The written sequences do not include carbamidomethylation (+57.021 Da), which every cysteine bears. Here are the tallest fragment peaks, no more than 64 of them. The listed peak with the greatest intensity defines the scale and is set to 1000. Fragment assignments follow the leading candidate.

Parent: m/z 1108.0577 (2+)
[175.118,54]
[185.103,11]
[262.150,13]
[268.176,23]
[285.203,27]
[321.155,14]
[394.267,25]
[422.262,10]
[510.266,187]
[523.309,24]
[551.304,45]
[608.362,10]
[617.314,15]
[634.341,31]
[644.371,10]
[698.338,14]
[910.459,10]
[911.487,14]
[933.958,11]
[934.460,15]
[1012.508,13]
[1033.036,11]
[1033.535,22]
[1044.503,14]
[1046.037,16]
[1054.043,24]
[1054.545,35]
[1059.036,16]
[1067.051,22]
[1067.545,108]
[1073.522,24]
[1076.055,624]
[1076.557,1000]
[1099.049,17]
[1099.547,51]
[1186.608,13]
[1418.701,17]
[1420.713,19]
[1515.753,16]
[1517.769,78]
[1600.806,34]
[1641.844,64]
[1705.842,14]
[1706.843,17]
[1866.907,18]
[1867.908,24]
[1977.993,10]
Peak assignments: 175.118 is y1+, 510.266 is y4+, 910.459 is y8+, 1073.522 is y9+, 1186.608 is y10+, 1420.713 is y12+, 1517.769 is y13+, 285.203 is b2+, 422.262 is b3+, 551.304 is b4+, 698.338 is b5+, 1705.842 is b14+, 321.155 is y2-NH3+, 1600.806 is y14-CH4SO+, 1866.907 is y16-CH4SO+, 268.176 is b2-NH3+, 634.341 is b5-CH4SO+, 1641.844 is b14-CH4SO+, 394.267 is a3+, 523.309 is a4+, 1076.055 is precursor-CH4SO++, 1099.049 is precursor-H2O++, 1099.547 is precursor-NH3++, 1076.557 is precursor-CH4SO++ 13C, 1706.843 is b14+ 13C, 1867.908 is y16-CH4SO+ 13C
Candidate peptides:
* KRHEM[Oxidation]PPHIYAITDTAYR | near certain, 99%
Calculated mass: 2214.1004 Da
Explained intensity: 85%
Bonds covered: 10 of 17
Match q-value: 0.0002
From protein: Myosin-9 (MYH9, P35579)
Residues: 142-159
Species: Homo sapiens
Precursor neutral mass: 2214.101 Da
Residues the ladder does not order: K1-R2, P7-H8, A11-D14, T15-Y17

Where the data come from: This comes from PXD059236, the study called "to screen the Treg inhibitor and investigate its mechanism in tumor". The sample under study is from Homo sapiens. Experimental condition: strain: HEK293T expressing RUNX1-Clu-Myc; genotype: overexpression of RUNX1-Clu-Myc; treatment: MG132 then Lanatoside C; dose: MG132 5 µM; time: MG132 1 h, then Lanatoside C 6 h. Digested with trypsin. Mass spectrometer Orbitrap Fusion Lumos, fragmentation HCD.